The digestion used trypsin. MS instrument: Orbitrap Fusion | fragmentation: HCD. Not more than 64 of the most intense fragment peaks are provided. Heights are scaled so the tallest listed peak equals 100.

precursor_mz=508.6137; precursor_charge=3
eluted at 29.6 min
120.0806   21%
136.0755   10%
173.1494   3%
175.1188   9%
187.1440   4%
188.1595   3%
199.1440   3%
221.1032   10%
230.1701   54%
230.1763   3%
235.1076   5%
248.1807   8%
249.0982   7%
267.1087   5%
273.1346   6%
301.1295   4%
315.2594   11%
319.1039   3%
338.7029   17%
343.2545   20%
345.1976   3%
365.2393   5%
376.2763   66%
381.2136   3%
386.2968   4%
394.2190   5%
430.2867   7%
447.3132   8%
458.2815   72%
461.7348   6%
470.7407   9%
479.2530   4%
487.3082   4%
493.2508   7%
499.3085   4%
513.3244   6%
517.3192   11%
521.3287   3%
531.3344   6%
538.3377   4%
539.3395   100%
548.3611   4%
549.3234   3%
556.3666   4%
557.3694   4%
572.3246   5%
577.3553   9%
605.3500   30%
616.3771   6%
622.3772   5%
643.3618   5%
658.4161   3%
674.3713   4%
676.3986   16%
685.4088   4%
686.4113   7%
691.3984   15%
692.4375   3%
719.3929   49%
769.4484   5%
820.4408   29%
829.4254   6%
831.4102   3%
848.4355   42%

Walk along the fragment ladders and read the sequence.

The precursor at m/z 508.6137 with charge 3+ has a neutral mass of 1522.819 Da.

Take water plus a proton (19.018) as the start and read the y series from the C-terminus:
y1 376.2763: +357.2585 = K(+229.16)
y2 539.3395: +163.0632 = Y
y3 676.3986: +137.0591 = H
How far from the last y ion to MH+? 847.43 = a gap, not read here

b ladder, read from the N-terminal end, beginning with a proton (1.007):
b1 343.2545: +342.2472 = L/I with the terminal +229.16
b2 458.2815: +115.0270 = D
b3 605.3500: +147.0685 = F
b4 719.3929: +114.0429 = N
b5 848.4355: +129.0426 = E
Last b ion to whole peptide (MH+, less water): 657.38 = a gap, not read here

It matches [TMT6plex]-LDFNEHYK[TMT6plex], which is 1522.819 Da by calculation. Note that the steps do not separate L from I.

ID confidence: 0.99
Peaks accounted for:
m/z 120.0806: F immonium
m/z 136.0755: Y immonium
m/z 230.1701: whole tag
m/z 249.0982: internal EH-H2O
m/z 267.1087: internal EH
m/z 273.1346: internal HY-CO
m/z 301.1295: internal HY
m/z 315.2594: a1
m/z 338.7029: y3^2
m/z 343.2545: b1
m/z 376.2763: y1
m/z 394.2190: y4-H2O^2
m/z 430.2867: a2
m/z 458.2815: b2
m/z 493.2508: b6^2
m/z 521.3287: y2-H2O
m/z 539.3395: y2
m/z 577.3553: a3
m/z 605.3500: b3
m/z 676.3986: y3
m/z 691.3984: a4
m/z 719.3929: b4
m/z 820.4408: a5
m/z 831.4102: b5-NH3
m/z 848.4355: b5